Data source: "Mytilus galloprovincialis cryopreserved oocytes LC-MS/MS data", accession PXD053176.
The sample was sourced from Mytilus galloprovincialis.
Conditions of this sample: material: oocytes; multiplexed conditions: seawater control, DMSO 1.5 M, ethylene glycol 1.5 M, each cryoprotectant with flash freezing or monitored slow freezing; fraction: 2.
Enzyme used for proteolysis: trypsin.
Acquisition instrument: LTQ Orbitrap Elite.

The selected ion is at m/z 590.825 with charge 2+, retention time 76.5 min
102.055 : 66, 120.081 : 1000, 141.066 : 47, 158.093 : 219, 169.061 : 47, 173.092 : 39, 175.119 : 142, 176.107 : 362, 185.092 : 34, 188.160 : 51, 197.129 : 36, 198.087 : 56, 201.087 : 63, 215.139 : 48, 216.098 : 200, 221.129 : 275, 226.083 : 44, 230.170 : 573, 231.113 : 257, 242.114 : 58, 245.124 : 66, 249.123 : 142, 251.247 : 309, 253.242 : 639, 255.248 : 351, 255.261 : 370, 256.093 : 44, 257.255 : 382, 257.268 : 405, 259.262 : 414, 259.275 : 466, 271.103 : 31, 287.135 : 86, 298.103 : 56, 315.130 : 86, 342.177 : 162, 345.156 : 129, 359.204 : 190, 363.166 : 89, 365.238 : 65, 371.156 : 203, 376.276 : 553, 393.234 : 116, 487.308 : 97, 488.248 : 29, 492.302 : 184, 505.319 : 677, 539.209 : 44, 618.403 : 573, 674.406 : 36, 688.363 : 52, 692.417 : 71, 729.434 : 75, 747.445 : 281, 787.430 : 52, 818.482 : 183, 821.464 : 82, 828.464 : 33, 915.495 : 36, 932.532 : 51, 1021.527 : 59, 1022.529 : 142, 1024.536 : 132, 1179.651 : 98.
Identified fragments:
ion	m/z
y1+ +K[TMT6plex]	376.28
y2+ +E	505.32
y3+ +L	618.40
y4+ +E	747.45
y5+ +A	818.48
y6+ +N	932.53
b2+ +FT	249.12
b3+ +N	363.17
y2-H2O+	487.31
y4-H2O+	729.43
y6-NH3+	915.50
b2-H2O+	231.11
b3-H2O+	345.16
a2+	221.13
int(TNA)	287.14
int(NAE)	315.13
imm(E)	102.06
imm(F)	120.08
tag ion	230.17
Match: FTNAELEK[TMT6plex] (0.99)
Theoretical neutral mass: 1179.6338 Da
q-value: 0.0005
Taxon: Mytilus galloprovincialis
Order not fixed by the main ion series: F1-T2